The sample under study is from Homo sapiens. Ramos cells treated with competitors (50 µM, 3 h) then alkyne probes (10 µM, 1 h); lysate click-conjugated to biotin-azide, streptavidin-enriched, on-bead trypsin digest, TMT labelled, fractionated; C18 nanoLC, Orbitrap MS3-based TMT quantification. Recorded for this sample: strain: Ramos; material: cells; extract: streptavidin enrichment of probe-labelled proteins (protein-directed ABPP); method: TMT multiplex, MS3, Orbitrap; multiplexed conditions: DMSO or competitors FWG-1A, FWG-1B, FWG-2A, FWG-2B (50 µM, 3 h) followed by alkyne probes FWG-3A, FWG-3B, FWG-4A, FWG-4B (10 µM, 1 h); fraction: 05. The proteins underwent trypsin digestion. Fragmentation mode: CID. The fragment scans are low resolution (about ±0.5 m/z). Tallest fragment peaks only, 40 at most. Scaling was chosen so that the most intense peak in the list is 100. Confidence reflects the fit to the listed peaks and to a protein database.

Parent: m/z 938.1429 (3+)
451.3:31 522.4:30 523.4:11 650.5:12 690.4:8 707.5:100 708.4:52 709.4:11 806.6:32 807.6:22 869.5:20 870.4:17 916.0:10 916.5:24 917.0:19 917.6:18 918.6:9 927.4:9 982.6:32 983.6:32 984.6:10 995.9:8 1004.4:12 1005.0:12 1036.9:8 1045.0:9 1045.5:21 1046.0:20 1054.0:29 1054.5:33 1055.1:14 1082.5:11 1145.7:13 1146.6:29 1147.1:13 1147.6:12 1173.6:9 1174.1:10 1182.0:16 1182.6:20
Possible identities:
- TSRPENAIIYNNNEDFQVGQAK[TMTpro]	highly likely, 90%
Modifications: a TMTpro tag on K22; Monoisotopic mass: 2811.4112 Da; Precursor mass error: -1.5 ppm; Explained intensity: 46%; Protein: Transketolase (TKT, P29401); Residues: 472-493; Species: Homo sapiens; Stretches of unproven order: T1-I8, N11-Q17
Annotation: y1+ 451.3; y2+ 522.4; y3+ 650.5; y4+ 707.5; y5+ 806.6; y13++ 916.0; b8+ 869.5; b9+ 982.6; b10+ 1145.7; y4-NH3+ 690.4; y2+ isotope 523.4; y4+ isotope 708.4; y5+ isotope 807.6